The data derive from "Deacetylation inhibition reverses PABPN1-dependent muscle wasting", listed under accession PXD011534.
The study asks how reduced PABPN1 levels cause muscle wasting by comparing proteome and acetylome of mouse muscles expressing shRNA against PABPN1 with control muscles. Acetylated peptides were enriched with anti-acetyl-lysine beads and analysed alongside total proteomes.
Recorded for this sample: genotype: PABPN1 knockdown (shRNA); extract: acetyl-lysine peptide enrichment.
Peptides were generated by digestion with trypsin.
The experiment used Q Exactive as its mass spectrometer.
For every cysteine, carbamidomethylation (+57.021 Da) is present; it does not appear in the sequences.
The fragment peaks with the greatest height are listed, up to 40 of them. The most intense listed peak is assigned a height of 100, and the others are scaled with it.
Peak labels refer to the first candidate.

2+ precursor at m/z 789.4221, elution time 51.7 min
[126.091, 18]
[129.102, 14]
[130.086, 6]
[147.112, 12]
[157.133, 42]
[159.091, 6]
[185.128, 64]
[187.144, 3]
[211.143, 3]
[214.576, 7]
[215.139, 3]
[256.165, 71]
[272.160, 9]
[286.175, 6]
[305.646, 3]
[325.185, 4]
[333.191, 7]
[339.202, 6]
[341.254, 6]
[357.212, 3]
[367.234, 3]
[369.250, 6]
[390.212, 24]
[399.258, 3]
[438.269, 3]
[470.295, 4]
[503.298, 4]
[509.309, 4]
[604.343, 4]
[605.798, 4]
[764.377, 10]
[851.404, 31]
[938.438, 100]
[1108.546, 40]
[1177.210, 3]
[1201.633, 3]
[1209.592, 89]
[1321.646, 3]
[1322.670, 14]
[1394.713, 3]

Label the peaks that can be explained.
147.112  y1
333.191  y2
390.212  y3
503.298  y4
604.343  y5
764.377  y6
851.404  y7
938.438  y8
1108.546  y9
1209.592  y10
1322.670  y11
185.128  b2
256.165  b3
369.250  b4
470.295  b5
129.102  y1-18
130.086  y1-17
157.133  a2
341.254  a4
187.144  int(IT-28)
215.139  int(IT)
272.160  int(TK[+42.0106])
286.175  int(AIT)
399.258  int(LAIT)
126.091  K(ac)-17 immonium
159.091  W immonium

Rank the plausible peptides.
ALAITK[+42.0106]SSCTIGWK, probability 0.99

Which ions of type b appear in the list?
b2, b3, b4 and b5.